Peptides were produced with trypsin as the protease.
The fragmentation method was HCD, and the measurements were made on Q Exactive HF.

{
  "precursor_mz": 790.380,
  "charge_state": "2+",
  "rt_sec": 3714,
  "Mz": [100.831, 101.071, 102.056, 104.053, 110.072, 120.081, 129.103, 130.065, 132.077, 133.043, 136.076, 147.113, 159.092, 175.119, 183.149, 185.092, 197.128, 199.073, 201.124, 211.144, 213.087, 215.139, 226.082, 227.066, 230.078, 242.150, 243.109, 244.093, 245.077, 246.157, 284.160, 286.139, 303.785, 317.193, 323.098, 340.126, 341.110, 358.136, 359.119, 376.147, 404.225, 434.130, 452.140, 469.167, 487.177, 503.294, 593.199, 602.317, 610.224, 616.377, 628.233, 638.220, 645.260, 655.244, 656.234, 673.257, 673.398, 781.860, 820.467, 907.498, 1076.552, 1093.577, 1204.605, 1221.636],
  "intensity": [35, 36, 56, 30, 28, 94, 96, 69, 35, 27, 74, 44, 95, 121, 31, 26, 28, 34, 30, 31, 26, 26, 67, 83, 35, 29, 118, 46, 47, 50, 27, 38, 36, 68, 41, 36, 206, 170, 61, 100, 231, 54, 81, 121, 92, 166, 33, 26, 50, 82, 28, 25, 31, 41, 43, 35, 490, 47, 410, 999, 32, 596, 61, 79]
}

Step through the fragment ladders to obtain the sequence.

For precursor m/z 790.380 and charge 2+: neutral mass 1578.745 Da.

y series, C-terminal residue first, counted from water plus a proton (19.018):
y1 175.119: +156.101 = R
y2 246.157: +71.038 = A
y3 317.193: +71.036 = A
y4 404.225: +87.032 = S
y5 503.294: +99.069 = V
y6 616.377: +113.083 = L/I
y7 673.398: +57.021 = G
y8 820.467: +147.069 = F
y9 907.498: +87.031 = S
y10 1093.577: +186.079 = W
y11 1221.636: +128.059 = Q
Difference between MH+ and the last y ion: 358.12 = a stretch of undetermined residues

The b ions, taken from the N-terminus, build up from a proton (1.007):
b2 245.077: +244.070 = maybe D + E, or M(+15.99) + P; order not shown
b3 359.119: +114.042 = N
b4 487.177: +128.058 = Q
b5 673.257: +186.080 = W

Together the steps give {244.070}NQWSFGLVSAAR, with each open stretch written as its mass. Any L could be I.

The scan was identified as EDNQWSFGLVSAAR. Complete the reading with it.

244.070 Da is ED, whose residues add up to 244.070.
Its calculated mass is 1578.743 Da, and the precursor gives 1578.745.

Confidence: confident, 99%
Assigned peaks: y9 = 907.50 | y10 = 1093.58 | y7 = 673.40 | y8 = 820.47 | y4 = 404.23 | b3-H2O = 341.11 | int. DNQ = 358.14 | y5 = 503.29 | y1 = 175.12 | b4-H2O = 469.17 | int. NQ = 243.11 | imm(W) = 159.09 | imm(F) = 120.08 | b4 = 487.18 | b2-H2O = 227.07 | y6 = 616.38 | y11 = 1221.64 | y3 = 317.19 | b3 = 359.12 | y11-NH3 = 1204.61 | a1 = 102.06 | y2 = 246.16 | b2 = 245.08 | p-NH3++ = 781.86 | b5-NH3 = 656.23 | b5-H2O = 655.24 | imm(Q) = 101.07 | b5 = 673.26 | int. DN = 230.08 | y10-NH3 = 1076.55 | a5 = 645.26 | y11-H2O++ = 602.32